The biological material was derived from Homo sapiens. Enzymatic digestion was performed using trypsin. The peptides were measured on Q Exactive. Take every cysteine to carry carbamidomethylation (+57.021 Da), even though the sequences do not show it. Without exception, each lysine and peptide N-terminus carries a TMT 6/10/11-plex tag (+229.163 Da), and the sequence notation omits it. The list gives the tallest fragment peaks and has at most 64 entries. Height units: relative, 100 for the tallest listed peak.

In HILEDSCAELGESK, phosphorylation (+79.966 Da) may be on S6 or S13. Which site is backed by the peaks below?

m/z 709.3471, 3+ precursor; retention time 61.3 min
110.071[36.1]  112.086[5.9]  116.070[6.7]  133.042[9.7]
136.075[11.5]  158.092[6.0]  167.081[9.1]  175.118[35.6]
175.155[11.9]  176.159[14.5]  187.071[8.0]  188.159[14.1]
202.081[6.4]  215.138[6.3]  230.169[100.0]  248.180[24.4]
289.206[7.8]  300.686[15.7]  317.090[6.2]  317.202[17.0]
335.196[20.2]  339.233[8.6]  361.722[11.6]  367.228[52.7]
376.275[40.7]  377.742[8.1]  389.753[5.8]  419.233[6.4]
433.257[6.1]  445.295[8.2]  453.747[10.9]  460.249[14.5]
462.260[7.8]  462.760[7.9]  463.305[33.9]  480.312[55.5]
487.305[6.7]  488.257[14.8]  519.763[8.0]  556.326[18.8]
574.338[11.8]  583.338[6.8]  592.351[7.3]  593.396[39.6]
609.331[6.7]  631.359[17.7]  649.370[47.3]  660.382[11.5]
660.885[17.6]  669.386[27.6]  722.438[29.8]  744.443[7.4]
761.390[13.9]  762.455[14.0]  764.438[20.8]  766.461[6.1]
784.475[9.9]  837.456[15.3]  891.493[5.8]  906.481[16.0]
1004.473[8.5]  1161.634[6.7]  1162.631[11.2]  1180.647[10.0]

The site is S6, and the peptide is written HILEDS[+79.9663]CAELGESK. What is seen for y2 at 463.305, y4 at 649.370 and y5 at 762.455 fits S6 and does not fit S13.

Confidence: confident, 99%
Explained peaks: 376.275 [y1] | 463.305 [y2] | 592.351 [y3] | 649.370 [y4] | 762.455 [y5] | 891.493 [y6] | 367.228 [b1] | 480.312 [b2] | 593.396 [b3] | 722.438 [b4] | 361.722 [b4++] | 837.456 [b5] | 419.233 [b5++] | 445.295 [y2-H2O] | 574.338 [y3-H2O] | 631.359 [y4-H2O] | 744.443 [y5-H2O] | 906.481 [b6-H3PO4] | 453.747 [b6-H3PO4++] | 339.233 [a1] | 187.071 [int. GE] | 110.071 [imm(H)] | 133.042 [imm(C(cam))] | 230.169 [whole tag]